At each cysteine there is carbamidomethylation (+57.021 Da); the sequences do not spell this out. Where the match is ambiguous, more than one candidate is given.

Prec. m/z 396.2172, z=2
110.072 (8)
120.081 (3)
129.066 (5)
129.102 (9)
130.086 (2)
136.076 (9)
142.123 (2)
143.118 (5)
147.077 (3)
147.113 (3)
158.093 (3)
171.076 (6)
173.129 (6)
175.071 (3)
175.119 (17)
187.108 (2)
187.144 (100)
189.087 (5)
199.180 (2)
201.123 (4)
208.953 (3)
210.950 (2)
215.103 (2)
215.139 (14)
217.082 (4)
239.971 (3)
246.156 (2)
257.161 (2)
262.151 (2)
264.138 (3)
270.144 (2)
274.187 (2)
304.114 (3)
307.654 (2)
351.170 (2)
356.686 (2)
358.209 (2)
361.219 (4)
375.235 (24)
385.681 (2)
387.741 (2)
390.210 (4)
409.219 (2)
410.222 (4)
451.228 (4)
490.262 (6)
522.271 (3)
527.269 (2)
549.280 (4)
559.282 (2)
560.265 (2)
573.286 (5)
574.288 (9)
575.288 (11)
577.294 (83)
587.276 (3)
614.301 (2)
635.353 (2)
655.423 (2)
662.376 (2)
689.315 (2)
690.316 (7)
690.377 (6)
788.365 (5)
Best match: TLSDTVR - secure, 99%
Modifications: none
Elemental formula: C32H58N10O13
Monoisotopic mass: 790.4185 Da
Error: +1.7 ppm
Share of listed intensity explained: 63%
Cleavages seen: 6 of 6
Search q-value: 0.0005
Taxon: Phaffia rhodozyma
Residues the ladder does not order: none
Ion assignments: 158.093: y1-NH3; 173.129: internal LS-CO; 175.119: y1; 187.144: a2; 189.087: internal DT-CO; 201.123: internal LS; 215.139: b2; 217.082: internal DT; 257.161: y2-NH3; 274.187: y2; 304.114: internal SDT; 358.209: y3-NH3; 375.235: y3; 490.262: y4; 559.282: y5-H2O; 560.265: y5-NH3; 577.294: y5; 690.377: y6

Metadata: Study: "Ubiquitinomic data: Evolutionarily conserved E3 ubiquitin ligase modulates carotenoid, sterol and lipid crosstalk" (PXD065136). Sample origin: Phaffia rhodozyma. The sample: strain: CBS 6938; material: cells; time: 12 h culture; extract: K-ε-GG ubiquitin remnant peptide enrichment. Digestion: trypsin. Mass spectrometer Q Exactive HF-X, fragmentation HCD.